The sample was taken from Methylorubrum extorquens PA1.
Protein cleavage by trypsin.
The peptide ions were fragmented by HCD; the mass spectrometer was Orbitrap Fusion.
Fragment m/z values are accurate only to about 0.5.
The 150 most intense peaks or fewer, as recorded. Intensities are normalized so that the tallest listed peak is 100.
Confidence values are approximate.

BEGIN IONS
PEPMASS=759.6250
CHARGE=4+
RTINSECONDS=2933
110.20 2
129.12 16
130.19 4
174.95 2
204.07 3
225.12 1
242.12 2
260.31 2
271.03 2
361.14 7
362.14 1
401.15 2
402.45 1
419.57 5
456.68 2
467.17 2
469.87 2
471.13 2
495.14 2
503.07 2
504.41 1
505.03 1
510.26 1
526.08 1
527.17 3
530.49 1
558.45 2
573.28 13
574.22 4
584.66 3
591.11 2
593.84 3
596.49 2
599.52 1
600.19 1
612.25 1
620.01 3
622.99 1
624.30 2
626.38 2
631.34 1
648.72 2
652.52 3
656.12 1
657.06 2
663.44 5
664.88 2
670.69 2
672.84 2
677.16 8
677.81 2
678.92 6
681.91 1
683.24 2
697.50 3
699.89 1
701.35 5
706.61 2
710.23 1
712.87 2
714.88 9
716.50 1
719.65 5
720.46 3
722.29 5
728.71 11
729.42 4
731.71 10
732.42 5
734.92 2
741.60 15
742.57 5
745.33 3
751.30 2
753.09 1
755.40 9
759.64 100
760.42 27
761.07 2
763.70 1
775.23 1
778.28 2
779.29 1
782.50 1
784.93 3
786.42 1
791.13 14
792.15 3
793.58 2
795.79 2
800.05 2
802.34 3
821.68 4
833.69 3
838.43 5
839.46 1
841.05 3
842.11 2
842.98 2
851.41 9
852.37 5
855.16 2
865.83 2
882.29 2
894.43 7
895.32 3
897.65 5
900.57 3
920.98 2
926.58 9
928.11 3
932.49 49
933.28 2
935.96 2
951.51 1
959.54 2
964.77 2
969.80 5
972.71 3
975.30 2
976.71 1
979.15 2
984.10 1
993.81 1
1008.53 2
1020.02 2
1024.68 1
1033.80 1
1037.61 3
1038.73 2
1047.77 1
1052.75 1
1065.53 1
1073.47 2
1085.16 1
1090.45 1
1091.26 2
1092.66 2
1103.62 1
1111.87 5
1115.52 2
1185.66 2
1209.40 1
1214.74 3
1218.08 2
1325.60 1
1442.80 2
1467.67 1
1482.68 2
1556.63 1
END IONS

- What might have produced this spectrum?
  IKNQMVRDEAGNVVEGGWTLHQPDGER [secure, 99%]

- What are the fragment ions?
  361.14: y3 +GER, 573.28: y5 +PD, 701.35: y6 +Q, 838.43: y7 +H, 951.51: y8 +L, 677.16: y12++, 741.60: y13++ +E, 791.13: y14++ +V, 897.65: y16++ +NV, 851.41: y23+++, 894.43: y24+++ +Q, 932.49: y25+++ +N, 242.12: b2 +IK, 1185.66: b10, 678.92: b12++ +GN, 728.71: b13++ +V, 732.42: y13-H2O++, 719.65: b13-H2O++, 755.40: p-H2O++++, 362.14: y3 isotope, 574.22: y5 isotope, 839.46: y7 isotope

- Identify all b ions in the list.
  b2, b10, b12 and b13.

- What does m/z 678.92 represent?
  For m/z 678.92, the assignment is b12++: the first 12 residues (IKNQMVRDEAGN), charge 2+.

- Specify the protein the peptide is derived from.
  Aconitate hydratase (acnA, A0A2N9AR27), residues 728 to 754; it is shared, with other genes numbering 1.

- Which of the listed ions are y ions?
  y3, y5, y6, y7, y8, y12, y13, y14, y16, y23, y24 and y25.